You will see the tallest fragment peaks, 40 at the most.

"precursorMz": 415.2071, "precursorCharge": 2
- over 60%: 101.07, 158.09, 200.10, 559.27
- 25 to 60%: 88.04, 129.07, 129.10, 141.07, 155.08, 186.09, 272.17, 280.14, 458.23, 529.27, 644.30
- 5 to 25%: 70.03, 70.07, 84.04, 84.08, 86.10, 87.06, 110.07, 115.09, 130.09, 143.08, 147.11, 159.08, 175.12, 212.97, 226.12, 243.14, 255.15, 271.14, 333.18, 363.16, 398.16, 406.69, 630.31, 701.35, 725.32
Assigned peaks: 147.11 -> y1, 333.18 -> y3, 559.27 -> y5, 280.14 -> y5 2+, 630.31 -> y6, 701.35 -> y7, 129.07 -> b2, 200.10 -> b3, 271.14 -> b4, 129.10 -> y1-H2O, 130.09 -> y1-NH3, 101.07 -> a2, 243.14 -> a4, 406.69 -> p-NH3 2+, 70.07 -> immonium P, 84.04 -> immonium E-H2O, 84.08 -> immonium K-NH3
Possible identities:
#1 GAAAPEGEK (firm)
PTMs: none
Error: +2.3 ppm
Bond coverage: 5 of 8
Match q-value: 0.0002
Protein: Hypoxia up-regulated protein 1 (HYOU1, A0A3Q1MJM1)
Taxon: Bos taurus
Neutral mass: 828.400 Da

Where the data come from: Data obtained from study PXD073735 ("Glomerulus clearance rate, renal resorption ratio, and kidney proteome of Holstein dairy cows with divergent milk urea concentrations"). The sample was taken from Bos taurus. Protein digestion was performed with trypsin. Instrument used: Q Exactive HF.